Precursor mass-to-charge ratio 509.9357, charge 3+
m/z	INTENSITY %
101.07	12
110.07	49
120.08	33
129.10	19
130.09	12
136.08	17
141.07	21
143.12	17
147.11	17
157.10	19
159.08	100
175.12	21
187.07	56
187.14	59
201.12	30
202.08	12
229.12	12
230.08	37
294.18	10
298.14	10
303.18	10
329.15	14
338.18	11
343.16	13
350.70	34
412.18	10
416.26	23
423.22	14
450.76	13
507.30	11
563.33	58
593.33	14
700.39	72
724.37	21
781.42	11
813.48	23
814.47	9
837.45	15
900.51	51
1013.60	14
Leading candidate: DAVNDLSLHFLQR
Reliability: very high
Alternatives: none found
Mass error: +0.7 ppm
Matched intensity: 71%
Cleavages seen: 9 of 12
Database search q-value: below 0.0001
Protein match: T-complex protein 1 subunit delta (NCU02839, Q7RV38)
Species: Neurospora crassa
Annotated peaks: 159.08 a2 | 700.39 y5 | 563.33 y4 | 187.07 b2 | 900.51 y7 | 110.07 Imm-H | 230.08 int. ND | 350.70 y5++ | 120.08 Imm-F | 201.12 int. LS | 813.48 y6 | 416.26 y3 | 175.12 y1 | 329.15 int. VND | 1013.60 y8 | 343.16 int. NDL | 450.76 y7++ | 202.08 int. ND-CO | 101.07 Imm-Q | 229.12 int. DL | 507.30 y8++ | 338.18 int. SLH | 303.18 y2

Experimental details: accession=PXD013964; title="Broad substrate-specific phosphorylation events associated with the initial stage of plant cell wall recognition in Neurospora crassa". Derived from Neurospora crassa. Sample conditions: strain: FGSC 2489; genotype: wild type; medium: Vogel's salts, pre-grown on 2% sucrose; treatment: D-galacturonic acid + L-rhamnose; dose: 1 mM each; time: 2 minute. The proteins underwent trypsin digestion. The instrument in this experiment was Q Exactive.